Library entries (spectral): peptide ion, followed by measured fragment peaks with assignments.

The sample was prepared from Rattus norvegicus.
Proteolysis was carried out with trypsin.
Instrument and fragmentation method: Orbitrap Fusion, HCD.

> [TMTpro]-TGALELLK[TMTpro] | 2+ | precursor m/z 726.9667
- 120.081 (3)
- 162.089 (8)
- 173.150 (7)
- 173.500 (10)
- 174.107 (6)
- 179.170 (3)
- 230.170 (63)
- 232.177 (8)
- 233.180 (19)
- 243.134 (5) (internal LE)
- 248.194 (6)
- 255.128 (7)
- 264.152 (35)
- 275.133 (12)
- 293.155 (4)
- 301.183 (5)
- 303.139 (5)
- 305.214 (40) (cleaved tag)
- 316.174 (5)
- 323.225 (5)
- 345.173 (19)
- 356.218 (3) (internal LEL)
- 362.236 (12)
- 371.192 (6) (internal GALE)
- 374.177 (6)
- 378.267 (9) (a1)
- 388.251 (3)
- 388.288 (9)
- 406.262 (42) (b1)
- 446.211 (3)
- 451.320 (100) (y1)
- 463.283 (24) (b2)
- 464.221 (13)
- 484.276 (6)
- 506.326 (19) (a3)
- 534.320 (58) (b3)
- 564.404 (55) (y2)
- 619.409 (11) (a4)
- 647.404 (49) (b4)
- 677.488 (38) (y3)
- 717.961 (9) (prec-H2O^2+)
- 748.452 (11) (a5)
- 776.447 (100) (b5)
- 788.519 (4) (y4-H2O)
- 806.530 (21) (y4)
- 861.536 (7) (a6)
- 889.531 (70) (b6)
- 919.614 (15) (y5)
- 974.620 (4) (a7)
- 990.651 (5) (y6)
- 1002.615 (38) (b7)
- 1020.626 (4)
- 1047.672 (19) (y7)
- 1148.720 (12)
- 1223.765 (10)
- 1274.776 (4)
- 1279.795 (7)
- 1280.795 (9)
- 1291.791 (15)
- 1292.791 (36)
- 1295.802 (20)
- 1296.804 (23)
- 1297.809 (64)
- 1298.809 (68)
Confidence: near certain, 99%

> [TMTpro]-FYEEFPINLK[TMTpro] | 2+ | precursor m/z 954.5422
- 120.081 (11) (F immonium)
- 136.076 (5) (Y immonium)
- 140.071 (11)
- 144.066 (55)
- 159.092 (15)
- 173.499 (25)
- 183.149 (8) (internal PI-CO)
- 190.107 (57)
- 195.113 (6)
- 210.149 (40)
- 211.145 (5) (internal PI)
- 222.149 (7)
- 230.170 (47)
- 232.177 (9)
- 233.180 (20)
- 252.160 (7)
- 270.170 (39)
- 288.181 (45)
- 305.214 (50) (cleaved tag)
- 325.187 (18) (internal PIN)
- 336.165 (11)
- 348.257 (9)
- 376.251 (7)
- 388.288 (23)
- 390.304 (7)
- 394.746 (6)
- 398.217 (5)
- 418.298 (13)
- 422.155 (5) (internal YEE)
- 424.288 (28) (a1)
- 438.271 (9) (internal PINL)
- 451.320 (100) (y1)
- 452.283 (81) (b1)
- 550.389 (6)
- 564.404 (32) (y2)
- 565.367 (15)
- 580.363 (7)
- 587.352 (9) (a2)
- 615.346 (22) (b2)
- 675.400 (14)
- 678.448 (47) (y3)
- 716.394 (10) (a3)
- 733.463 (8)
- 734.466 (8)
- 744.388 (33) (b3)
- 748.417 (7)
- 784.019 (12)
- 788.484 (13)
- 845.436 (18) (a4)
- 873.431 (64) (b4)
- 888.583 (71) (y5)
- 945.986 (6)
- 992.505 (20) (a5)
- 1020.499 (38) (b5)
- 1021.503 (41) (b5 iso1)
- 1035.653 (6) (y6)
- 1036.653 (11)
- 1118.560 (7)
- 1230.638 (8) (b7)
- 1245.670 (5)
- 1345.685 (6)
- 1748.946 (7)
- 1750.958 (5)
- 1753.962 (7)
Confidence: near certain, 99%

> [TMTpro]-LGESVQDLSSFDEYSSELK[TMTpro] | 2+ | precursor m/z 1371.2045
- 138.055 (6)
- 173.497 (19)
- 173.502 (22)
- 230.170 (45)
- 232.177 (7)
- 233.180 (15)
- 244.093 (6) (internal QD)
- 248.194 (6)
- 305.214 (53) (cleaved tag)
- 357.177 (6) (internal QDL)
- 376.252 (6)
- 388.288 (13)
- 390.304 (27) (a1)
- 404.283 (11)
- 418.298 (53) (b1)
- 420.241 (7)
- 426.199 (5)
- 450.317 (8)
- 451.320 (100) (y1)
- 451.337 (7)
- 471.081 (5)
- 475.320 (16) (b2)
- 495.352 (5)
- 564.404 (41) (y2)
- 566.346 (5)
- 576.368 (10) (a3)
- 604.363 (32) (b3)
- 627.064 (5)
- 664.310 (7)
- 673.384 (11) (b4-H2O)
- 691.394 (52) (b4)
- 693.446 (14) (y3)
- 750.467 (9)
- 762.469 (14) (y4-H2O)
- 772.452 (7) (b5-H2O)
- 780.478 (23) (y4)
- 790.463 (24) (b5)
- 793.248 (5)
- 807.493 (5)
- 821.505 (7)
- 834.413 (7)
- 867.510 (28) (y5)
- 890.524 (6) (a6)
- 891.435 (11)
- 918.520 (25) (b6)
- 1004.519 (6)
- 1015.535 (5) (b7-H2O)
- 1030.572 (11) (y6)
- 1033.547 (61) (b7)
- 1064.591 (7)
- 1083.657 (5)
- 1091.552 (8)
- 1146.631 (22) (b8)
- 1159.616 (18) (y7)
- 1182.226 (5)
- 1186.623 (7)
- 1215.649 (7) (b9-H2O)
- 1233.660 (9) (b9)
- 1318.700 (5)
- 1362.698 (5) (prec-NH3^2+)
- 1421.712 (8) (y9)
- 1508.742 (5) (y10)
- 1521.362 (5)
- 1595.768 (8) (y11)
Confidence: near certain, 99%

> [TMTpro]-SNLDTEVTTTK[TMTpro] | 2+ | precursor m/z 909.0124
- 173.150 (10)
- 173.501 (13)
- 179.170 (10)
- 230.170 (86)
- 232.177 (17)
- 233.180 (45)
- 248.194 (6)
- 305.214 (72) (cleaved tag)
- 364.252 (13) (a1)
- 388.288 (22)
- 392.246 (65) (b1)
- 436.255 (12)
- 451.320 (100) (y1)
- 478.294 (14) (a2)
- 506.289 (61) (b2)
- 535.323 (8)
- 552.368 (63) (y2)
- 591.378 (25) (a3)
- 619.374 (38) (b3)
- 636.371 (8)
- 653.415 (61) (y3)
- 661.457 (11)
- 734.400 (92) (b4)
- 754.463 (69) (y4)
- 807.453 (6) (a5)
- 817.437 (6) (b5-H2O)
- 821.488 (6)
- 835.448 (23) (b5)
- 853.531 (27) (y5)
- 887.500 (12)
- 900.508 (21)
- 927.503 (6)
- 936.496 (11) (a6)
- 946.478 (9) (b6-H2O)
- 947.481 (11) (b6-H2O iso1)
- 964.491 (82) (b6)
- 982.573 (9) (y6)
- 983.576 (16)
- 1036.568 (8)
- 1063.559 (39) (b7)
- 1064.562 (54)
- 1083.622 (18) (y7)
- 1084.624 (35)
- 1146.598 (6) (b8-H2O)
- 1147.596 (13)
- 1164.607 (16) (b8)
- 1165.609 (23) (b8 iso1)
- 1183.658 (6)
- 1199.653 (17)
- 1247.644 (6) (b9-H2O)
- 1248.646 (11)
- 1266.655 (11)
- 1312.735 (9)
- 1349.693 (9)
- 1513.809 (8)
- 1588.854 (8)
- 1639.866 (7)
- 1642.882 (7)
- 1643.880 (8)
- 1644.884 (10)
- 1656.881 (24)
- 1657.881 (39)
- 1660.893 (28)
- 1662.899 (44)
Confidence: near certain, 99%